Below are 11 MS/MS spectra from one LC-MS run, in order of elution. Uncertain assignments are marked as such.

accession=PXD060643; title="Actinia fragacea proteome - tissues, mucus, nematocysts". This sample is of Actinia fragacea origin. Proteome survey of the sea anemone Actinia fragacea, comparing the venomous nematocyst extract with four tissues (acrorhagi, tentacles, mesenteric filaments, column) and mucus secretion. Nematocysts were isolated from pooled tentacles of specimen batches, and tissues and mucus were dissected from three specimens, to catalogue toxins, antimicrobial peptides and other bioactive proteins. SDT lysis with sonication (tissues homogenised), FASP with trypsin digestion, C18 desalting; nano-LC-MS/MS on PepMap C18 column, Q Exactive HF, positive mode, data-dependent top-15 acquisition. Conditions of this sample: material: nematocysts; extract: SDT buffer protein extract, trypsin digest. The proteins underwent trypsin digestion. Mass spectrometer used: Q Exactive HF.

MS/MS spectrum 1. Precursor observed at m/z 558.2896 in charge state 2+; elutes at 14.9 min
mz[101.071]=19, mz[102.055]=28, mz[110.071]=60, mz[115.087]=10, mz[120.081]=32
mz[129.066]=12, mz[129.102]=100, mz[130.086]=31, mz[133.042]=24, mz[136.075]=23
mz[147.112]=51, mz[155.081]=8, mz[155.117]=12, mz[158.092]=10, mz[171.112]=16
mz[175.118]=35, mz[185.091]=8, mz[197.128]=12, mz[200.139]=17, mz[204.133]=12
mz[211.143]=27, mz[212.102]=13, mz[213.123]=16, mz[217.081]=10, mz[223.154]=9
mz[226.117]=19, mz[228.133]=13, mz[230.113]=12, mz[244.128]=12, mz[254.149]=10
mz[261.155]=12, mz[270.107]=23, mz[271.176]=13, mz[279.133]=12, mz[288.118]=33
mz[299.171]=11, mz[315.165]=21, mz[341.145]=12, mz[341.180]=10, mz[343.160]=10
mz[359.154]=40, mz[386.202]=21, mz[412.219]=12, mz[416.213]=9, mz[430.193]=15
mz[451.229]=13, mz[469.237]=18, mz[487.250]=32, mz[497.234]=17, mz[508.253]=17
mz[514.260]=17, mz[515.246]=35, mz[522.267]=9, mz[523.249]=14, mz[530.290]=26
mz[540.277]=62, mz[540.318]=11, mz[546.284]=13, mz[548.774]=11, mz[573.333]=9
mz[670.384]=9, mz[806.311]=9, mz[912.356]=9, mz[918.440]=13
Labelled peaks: -
Interpretation: unassigned

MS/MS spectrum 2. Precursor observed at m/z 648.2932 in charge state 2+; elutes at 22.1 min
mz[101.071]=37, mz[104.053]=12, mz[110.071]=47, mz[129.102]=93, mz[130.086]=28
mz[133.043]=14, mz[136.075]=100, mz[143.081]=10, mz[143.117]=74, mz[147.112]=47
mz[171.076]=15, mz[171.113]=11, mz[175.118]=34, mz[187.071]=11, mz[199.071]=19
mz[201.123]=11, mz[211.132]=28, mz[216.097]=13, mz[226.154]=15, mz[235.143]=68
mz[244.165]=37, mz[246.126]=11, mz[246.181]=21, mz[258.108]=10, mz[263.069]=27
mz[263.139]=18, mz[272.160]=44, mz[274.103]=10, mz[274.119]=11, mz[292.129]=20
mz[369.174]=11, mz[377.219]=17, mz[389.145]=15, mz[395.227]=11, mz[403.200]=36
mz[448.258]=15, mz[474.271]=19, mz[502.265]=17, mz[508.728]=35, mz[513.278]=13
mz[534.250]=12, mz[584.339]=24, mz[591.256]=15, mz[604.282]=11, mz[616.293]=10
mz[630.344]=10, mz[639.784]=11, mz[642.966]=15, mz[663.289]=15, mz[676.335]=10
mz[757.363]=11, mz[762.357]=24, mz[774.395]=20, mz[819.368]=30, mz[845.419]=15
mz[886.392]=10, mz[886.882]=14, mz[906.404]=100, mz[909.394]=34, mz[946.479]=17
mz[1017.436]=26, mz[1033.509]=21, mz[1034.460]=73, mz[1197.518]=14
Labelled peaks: -
Interpretation: no peptide assigned

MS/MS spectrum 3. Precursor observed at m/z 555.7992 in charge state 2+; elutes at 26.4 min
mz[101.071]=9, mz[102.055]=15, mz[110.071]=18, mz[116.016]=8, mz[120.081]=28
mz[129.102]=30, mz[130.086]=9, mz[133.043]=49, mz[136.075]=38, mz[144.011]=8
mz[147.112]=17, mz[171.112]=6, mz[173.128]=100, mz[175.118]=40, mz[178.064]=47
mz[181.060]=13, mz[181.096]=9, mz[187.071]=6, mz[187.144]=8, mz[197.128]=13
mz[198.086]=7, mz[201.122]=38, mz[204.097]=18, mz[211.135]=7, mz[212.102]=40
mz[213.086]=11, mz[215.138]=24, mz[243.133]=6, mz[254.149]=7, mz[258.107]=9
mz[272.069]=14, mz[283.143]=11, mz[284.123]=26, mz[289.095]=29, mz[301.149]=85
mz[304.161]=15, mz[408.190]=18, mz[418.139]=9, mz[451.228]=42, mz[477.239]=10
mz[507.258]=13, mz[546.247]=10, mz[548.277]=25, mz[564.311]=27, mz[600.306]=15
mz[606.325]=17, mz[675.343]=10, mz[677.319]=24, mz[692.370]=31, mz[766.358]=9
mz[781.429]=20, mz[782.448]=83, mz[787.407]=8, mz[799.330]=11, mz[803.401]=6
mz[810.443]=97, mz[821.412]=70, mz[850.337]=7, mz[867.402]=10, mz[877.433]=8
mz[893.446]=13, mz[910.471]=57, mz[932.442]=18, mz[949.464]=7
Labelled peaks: -
Interpretation: unidentified

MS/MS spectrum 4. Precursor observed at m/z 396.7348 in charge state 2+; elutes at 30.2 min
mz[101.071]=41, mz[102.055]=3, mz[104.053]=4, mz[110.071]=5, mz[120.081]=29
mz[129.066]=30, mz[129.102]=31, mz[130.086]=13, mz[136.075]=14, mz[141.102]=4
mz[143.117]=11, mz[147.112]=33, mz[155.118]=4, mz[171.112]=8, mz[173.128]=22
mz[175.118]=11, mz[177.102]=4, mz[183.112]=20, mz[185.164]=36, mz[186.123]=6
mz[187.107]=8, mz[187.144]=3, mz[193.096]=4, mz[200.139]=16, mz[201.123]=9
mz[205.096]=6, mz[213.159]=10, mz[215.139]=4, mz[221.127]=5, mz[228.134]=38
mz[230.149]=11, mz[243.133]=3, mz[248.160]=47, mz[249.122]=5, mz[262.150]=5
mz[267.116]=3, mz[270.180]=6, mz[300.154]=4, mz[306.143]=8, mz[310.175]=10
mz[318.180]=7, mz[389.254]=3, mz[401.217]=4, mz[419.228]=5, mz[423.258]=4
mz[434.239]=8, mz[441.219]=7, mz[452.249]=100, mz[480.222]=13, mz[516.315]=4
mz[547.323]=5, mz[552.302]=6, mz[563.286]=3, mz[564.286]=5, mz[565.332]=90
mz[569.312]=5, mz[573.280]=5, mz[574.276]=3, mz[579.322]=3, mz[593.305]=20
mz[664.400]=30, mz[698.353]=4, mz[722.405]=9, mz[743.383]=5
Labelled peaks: y(4) = 452.25, y(5) = 565.33, y(2) = 248.16, a(2) = 101.07, b(3) = 228.13, int(VI-CO) = 185.16, y(1) = 147.11, y(1)-H2O = 129.10, y(6) = 664.40, b(2) = 129.07, imm. F = 120.08, a(3) = 200.14, y(1)-NH3 = 130.09, y(2)-H2O = 230.15, int(AV-CO) = 143.12, int(VI) = 213.16, y(4)-H2O = 434.24, int(AV) = 171.11, int(GFT) = 306.14, int(IGF) = 318.18, int(GF) = 205.10, int(VIG) = 270.18, int(FT) = 249.12, int(IGFT) = 419.23, int(FT-CO) = 221.13, y(5)-H2O = 547.32, int(GF-CO) = 177.10
Interpretation: GAVIGFTK (prob. 85%); anything else (prob. 15%)

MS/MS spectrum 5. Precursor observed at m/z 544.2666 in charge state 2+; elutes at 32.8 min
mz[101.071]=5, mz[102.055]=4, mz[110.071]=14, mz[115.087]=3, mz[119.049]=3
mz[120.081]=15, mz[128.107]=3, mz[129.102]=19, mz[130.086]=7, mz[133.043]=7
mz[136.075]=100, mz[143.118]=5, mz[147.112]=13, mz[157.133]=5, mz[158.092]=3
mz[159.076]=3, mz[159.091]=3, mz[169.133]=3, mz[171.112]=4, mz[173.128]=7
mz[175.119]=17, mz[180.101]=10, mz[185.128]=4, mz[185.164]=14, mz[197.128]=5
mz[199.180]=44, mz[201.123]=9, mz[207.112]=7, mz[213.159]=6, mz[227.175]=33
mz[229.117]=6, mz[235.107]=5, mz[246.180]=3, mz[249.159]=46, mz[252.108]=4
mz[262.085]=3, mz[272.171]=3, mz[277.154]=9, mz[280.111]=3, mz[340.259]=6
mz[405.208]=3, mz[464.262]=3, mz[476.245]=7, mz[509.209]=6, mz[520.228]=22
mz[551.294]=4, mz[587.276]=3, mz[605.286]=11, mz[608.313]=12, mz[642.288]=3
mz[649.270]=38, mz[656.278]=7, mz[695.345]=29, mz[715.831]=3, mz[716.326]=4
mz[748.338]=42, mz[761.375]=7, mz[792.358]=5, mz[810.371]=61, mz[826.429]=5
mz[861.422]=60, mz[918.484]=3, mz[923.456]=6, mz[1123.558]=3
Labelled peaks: -
Interpretation: not identified
A peptide near this m/z would explain some peaks: LIIVEGC[Carbamidomethyl]QR (2+), giving y(1) = 175.12, b(2) = 227.18, b(3) = 340.26, y(4) = 520.23, y(5) = 649.27, y(6) = 748.34, y(7) = 861.42

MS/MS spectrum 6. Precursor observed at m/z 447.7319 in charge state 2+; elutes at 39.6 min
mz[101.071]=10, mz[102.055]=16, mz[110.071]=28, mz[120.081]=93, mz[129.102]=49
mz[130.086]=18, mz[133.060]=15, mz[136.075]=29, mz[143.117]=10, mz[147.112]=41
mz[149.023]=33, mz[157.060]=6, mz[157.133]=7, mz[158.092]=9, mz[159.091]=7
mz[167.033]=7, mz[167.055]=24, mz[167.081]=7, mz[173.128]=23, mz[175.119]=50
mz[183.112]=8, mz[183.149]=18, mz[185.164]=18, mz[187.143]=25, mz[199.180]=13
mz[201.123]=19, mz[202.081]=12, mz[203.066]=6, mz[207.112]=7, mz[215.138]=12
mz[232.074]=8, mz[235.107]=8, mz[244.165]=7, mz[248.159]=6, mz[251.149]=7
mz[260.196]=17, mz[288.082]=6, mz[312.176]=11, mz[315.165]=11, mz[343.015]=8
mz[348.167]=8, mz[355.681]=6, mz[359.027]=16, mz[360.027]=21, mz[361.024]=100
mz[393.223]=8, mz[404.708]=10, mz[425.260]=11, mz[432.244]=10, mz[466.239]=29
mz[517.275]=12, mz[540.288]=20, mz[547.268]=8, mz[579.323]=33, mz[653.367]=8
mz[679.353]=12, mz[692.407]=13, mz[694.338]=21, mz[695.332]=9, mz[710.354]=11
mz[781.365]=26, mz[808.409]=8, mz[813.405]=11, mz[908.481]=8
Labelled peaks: imm. F = 120.08, y(1)-H2O = 129.10, y(1) = 147.11, y(7) = 781.37, a(2) = 173.13, y(6) = 694.34, b(2) = 201.12, y(1)-NH3 = 130.09, y(2) = 260.20, y(4) = 432.24, y(5) = 547.27, b(2)-H2O = 183.11, int(DGD) = 288.08
Interpretation: LSFDGDLK (prob. 95%)

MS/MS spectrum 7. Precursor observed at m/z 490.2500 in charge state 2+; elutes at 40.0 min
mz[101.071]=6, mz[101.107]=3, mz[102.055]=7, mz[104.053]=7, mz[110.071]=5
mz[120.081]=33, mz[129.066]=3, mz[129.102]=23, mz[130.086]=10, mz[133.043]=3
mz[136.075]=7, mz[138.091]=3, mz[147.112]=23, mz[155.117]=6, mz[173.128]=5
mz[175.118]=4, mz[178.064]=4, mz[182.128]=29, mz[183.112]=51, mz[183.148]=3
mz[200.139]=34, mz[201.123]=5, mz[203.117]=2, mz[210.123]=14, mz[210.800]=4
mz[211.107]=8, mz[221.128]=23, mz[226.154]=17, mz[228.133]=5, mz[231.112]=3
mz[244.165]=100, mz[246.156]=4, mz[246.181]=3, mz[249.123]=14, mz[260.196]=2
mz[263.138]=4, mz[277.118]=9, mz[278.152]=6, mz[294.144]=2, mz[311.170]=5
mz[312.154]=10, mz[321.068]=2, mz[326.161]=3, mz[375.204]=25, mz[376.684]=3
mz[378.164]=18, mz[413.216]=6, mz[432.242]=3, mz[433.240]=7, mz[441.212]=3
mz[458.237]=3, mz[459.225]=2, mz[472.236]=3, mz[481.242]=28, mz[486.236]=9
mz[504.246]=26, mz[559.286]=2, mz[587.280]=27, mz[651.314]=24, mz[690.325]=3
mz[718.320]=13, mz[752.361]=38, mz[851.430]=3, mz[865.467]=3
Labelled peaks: -
Interpretation: not identified

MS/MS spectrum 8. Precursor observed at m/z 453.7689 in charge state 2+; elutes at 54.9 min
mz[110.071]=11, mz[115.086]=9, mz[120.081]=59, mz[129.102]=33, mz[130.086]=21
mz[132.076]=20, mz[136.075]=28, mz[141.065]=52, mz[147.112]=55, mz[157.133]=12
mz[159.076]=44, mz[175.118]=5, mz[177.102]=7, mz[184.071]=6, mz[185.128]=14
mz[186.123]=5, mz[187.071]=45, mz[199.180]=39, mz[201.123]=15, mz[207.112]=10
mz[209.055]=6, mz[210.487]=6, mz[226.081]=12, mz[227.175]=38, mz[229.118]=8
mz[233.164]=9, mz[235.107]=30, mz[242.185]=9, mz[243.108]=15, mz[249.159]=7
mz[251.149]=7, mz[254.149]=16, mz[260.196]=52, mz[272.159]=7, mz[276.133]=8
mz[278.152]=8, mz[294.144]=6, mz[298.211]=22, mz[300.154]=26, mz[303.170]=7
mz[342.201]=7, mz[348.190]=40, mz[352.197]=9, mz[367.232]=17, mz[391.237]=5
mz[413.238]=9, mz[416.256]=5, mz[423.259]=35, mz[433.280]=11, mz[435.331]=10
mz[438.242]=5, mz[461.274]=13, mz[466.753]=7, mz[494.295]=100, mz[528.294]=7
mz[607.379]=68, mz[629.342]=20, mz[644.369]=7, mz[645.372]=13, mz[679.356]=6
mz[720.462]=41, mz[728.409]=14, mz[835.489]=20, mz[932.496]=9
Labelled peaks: -
Interpretation: no reliable match
A peptide near this m/z would explain some peaks: NQIAGFVTHLMK (3+), giving y(1) = 147.11, b(2) = 243.11, y(2) = 278.15, y(3) = 391.24, y(4) = 528.29, y(5) = 629.34, y(6) = 728.41, y(8) = 932.50

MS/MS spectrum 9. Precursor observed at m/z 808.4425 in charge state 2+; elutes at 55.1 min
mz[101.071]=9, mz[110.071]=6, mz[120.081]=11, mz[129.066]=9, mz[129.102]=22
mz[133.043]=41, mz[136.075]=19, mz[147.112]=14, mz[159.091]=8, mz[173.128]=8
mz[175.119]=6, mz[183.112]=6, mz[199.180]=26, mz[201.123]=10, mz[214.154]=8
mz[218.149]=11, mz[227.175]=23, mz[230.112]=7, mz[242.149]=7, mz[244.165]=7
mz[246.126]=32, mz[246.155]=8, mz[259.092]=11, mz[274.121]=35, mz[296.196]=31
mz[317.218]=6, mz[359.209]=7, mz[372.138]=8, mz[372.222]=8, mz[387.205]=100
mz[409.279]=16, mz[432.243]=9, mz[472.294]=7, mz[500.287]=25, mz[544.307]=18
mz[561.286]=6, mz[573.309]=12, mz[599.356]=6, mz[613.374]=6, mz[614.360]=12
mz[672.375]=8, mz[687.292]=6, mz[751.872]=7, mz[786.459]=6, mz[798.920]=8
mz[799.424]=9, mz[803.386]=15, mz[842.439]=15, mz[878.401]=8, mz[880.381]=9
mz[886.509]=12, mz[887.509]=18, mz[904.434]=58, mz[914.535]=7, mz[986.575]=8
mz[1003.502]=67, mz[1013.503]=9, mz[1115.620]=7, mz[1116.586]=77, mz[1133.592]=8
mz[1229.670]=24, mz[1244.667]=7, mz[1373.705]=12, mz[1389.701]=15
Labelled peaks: b(3) = 387.21, y(10) = 1116.59, y(9) = 1003.50, y(8) = 904.43, imm. C(cam) = 133.04, int(LC[Carbamidomethyl]) = 274.12, int(LC[Carbamidomethyl]-CO) = 246.13, a(2) = 199.18, b(4) = 500.29, y(11) = 1229.67, b(2) = 227.18, y(1)-H2O = 129.10, y(12) = 1389.70, y(1) = 147.11, int(VT) = 201.12, imm. Q = 101.07, parent-H2O++ = 799.42, int(VT-CO) = 173.13, a(4) = 472.29, a(3) = 359.21, int(VT-H2O) = 183.11, b(5) = 613.37
Interpretation: LLC[Carbamidomethyl]IIVANQEDVTK (prob. 90%)

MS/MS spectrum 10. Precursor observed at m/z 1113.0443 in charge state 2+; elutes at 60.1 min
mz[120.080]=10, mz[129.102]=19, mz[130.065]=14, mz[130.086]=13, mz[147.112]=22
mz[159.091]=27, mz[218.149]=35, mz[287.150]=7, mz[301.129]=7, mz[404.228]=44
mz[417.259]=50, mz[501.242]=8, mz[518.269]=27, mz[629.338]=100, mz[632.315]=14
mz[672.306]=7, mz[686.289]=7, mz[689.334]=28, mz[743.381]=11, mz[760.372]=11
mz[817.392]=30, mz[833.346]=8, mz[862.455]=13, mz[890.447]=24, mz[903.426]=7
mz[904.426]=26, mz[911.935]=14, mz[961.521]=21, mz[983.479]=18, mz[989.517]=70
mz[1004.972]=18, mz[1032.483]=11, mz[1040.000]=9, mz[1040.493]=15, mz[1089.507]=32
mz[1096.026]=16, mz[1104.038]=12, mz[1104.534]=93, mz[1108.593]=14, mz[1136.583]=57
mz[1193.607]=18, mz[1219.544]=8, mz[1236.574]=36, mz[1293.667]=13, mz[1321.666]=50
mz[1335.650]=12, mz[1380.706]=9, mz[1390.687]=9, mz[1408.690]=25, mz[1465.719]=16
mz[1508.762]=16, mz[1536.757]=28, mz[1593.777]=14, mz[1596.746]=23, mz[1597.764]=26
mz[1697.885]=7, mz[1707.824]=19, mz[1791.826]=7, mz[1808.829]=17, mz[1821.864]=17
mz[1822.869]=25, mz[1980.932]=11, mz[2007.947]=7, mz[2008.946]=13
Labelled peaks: -
Interpretation: unassigned

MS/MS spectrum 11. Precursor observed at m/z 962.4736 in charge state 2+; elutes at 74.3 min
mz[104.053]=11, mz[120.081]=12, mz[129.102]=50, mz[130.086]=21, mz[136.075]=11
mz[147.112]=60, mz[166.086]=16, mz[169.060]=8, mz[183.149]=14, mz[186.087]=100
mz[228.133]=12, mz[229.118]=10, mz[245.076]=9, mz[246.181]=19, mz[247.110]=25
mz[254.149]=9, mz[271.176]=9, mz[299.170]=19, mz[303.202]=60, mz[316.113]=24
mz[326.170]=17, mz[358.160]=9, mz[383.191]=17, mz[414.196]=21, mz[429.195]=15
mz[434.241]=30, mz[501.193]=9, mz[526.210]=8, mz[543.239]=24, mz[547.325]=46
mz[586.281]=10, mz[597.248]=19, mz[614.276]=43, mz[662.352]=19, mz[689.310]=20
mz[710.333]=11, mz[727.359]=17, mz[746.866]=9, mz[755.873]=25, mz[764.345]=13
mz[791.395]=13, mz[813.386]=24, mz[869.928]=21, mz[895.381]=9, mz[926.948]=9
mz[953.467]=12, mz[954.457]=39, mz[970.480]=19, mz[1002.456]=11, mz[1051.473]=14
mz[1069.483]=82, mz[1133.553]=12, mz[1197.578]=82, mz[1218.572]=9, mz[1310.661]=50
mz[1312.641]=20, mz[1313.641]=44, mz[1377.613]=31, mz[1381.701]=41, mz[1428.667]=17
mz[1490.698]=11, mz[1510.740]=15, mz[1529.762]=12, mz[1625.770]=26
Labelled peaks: -
Interpretation: unidentified